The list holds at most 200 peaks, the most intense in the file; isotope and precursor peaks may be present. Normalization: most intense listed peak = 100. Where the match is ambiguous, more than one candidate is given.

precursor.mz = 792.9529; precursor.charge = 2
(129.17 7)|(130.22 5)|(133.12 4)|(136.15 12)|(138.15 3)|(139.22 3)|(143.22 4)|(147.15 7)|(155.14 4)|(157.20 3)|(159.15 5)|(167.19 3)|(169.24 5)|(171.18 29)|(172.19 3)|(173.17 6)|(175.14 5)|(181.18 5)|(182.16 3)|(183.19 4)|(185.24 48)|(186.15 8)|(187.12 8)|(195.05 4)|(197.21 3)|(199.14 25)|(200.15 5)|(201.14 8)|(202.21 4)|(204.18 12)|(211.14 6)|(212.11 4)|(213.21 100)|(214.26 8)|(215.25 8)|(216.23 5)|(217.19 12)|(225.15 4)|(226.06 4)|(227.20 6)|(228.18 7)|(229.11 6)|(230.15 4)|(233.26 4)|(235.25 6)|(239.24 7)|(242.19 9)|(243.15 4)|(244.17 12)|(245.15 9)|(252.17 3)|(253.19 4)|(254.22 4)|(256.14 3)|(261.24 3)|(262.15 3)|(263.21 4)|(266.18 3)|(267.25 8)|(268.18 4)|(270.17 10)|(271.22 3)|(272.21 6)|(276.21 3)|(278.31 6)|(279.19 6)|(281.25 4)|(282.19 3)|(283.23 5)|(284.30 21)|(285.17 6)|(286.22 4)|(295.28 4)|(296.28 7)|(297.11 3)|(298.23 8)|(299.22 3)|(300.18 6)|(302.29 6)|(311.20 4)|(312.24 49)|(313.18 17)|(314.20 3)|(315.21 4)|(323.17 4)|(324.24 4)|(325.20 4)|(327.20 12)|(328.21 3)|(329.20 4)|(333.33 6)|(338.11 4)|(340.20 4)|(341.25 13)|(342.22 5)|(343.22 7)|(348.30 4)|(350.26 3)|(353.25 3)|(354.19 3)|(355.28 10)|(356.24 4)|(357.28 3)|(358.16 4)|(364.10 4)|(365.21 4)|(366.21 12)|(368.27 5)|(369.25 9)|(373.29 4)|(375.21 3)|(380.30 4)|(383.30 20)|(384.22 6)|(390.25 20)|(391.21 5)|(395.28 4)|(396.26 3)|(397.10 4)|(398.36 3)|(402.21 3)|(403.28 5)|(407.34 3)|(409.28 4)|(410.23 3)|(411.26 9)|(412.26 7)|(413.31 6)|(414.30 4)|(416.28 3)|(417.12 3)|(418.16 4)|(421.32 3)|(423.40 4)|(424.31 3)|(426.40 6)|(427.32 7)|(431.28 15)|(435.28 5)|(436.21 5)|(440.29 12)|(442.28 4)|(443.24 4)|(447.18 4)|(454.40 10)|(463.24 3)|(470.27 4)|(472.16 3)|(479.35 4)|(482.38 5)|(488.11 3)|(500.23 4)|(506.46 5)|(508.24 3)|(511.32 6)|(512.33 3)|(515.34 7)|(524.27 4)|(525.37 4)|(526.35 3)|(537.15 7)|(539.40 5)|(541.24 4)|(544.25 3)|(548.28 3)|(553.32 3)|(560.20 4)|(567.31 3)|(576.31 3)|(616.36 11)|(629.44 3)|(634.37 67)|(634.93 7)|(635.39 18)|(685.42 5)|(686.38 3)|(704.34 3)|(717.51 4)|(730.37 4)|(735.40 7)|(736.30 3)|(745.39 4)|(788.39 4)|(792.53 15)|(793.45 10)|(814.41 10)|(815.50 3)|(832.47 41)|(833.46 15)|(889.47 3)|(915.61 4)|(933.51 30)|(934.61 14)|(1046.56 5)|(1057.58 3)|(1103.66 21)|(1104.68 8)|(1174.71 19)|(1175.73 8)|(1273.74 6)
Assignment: LVVVAGITPTPFGEGK
Reliability: 99%
Elemental formula: C74H121N17O21
Theoretical neutral mass: 1583.8923 Da
Precursor error: -0.7 ppm
Intensity explained: 39%
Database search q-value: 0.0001
Taxon: Apis mellifera
Measured neutral mass: 1583.891 Da
Annotated peaks:
mz,ion
147.15,y1
204.18,y2
390.25,y4
634.37,y6
735.40,y7
832.47,y8
933.51,y9
1046.56,y10
1103.66,y11
1174.71,y12
1273.74,y13
213.21,b2
312.24,b3
411.26,b4
482.38,b5
539.40,b6
129.17,y1-H2O
315.21,y3-H2O
616.36,y6-H2O
814.41,y8-H2O
185.24,a2
284.30,a3
383.30,a4
454.40,a5
391.21,y4 isotope
736.30,y7 isotope
833.46,y8 isotope
934.61,y9 isotope
1104.68,y11 isotope
1175.73,y12 isotope

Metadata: The sample comes from Apis mellifera. Experimental condition: material: hemocytes; extract: cell-surface tryptic shaving peptides. Proteolysis: trypsin. Spectra from Orbitrap Exploris 240, fragmentation method HCD. Low-resolution MS/MS; allow 0.5 m/z on fragment masses.